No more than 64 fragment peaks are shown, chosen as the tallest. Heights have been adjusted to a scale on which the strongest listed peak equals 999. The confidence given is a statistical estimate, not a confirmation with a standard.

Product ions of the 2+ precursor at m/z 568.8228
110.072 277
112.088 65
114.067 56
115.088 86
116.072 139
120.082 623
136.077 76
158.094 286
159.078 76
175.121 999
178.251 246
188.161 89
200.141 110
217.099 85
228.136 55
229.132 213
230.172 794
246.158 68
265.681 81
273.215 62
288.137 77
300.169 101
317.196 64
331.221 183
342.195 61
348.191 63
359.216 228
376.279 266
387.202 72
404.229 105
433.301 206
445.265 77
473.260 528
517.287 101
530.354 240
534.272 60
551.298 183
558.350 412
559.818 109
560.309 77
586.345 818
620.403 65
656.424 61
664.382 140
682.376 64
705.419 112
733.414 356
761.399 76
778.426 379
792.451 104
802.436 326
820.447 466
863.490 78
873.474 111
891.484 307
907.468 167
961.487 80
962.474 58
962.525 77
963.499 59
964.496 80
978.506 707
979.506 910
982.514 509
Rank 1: (tmt)-ENIFSAAR - high, 99%
Calculated mass: 1135.6189 Da
Bond coverage: 7 of 7
Taxon: Desulfitobacterium hafniense
Observed mass: 1135.631 Da
Fragment matches:
175.121  y1
586.345  b3
230.172  intact tag
120.082  imm. F
473.260  b2
820.447  b5
558.350  a3
778.426  y7
733.414  b4
802.436  b5-18
891.484  b6
158.094  y1-17
359.216  b1
229.132  y2-17
551.298  y5
331.221  a1
664.382  y6
705.419  a4
873.474  b6-18
200.141  int. NI-28
559.818  p-18^2
404.229  y4
792.451  a5
300.169  y3-17
863.490  a6
962.525  b7
560.309  p-17^2
445.265  a2
159.078  int. SA
761.399  y7-17
387.202  y4-17
246.158  y2
112.088  imm. R-17
317.196  y3
534.272  y5-17
228.136  int. NI

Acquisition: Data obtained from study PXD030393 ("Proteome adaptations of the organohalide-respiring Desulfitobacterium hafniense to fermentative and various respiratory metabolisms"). Sampled organism(s): Desulfitobacterium hafniense DCB-2. The sample: strain: DCB-2; material: cells; extract: OFF-Gel peptide fraction; fraction: 05. Proteins were digested with trypsin. Spectra were acquired by HCD fragmentation; the instrument was Orbitrap Fusion Lumos.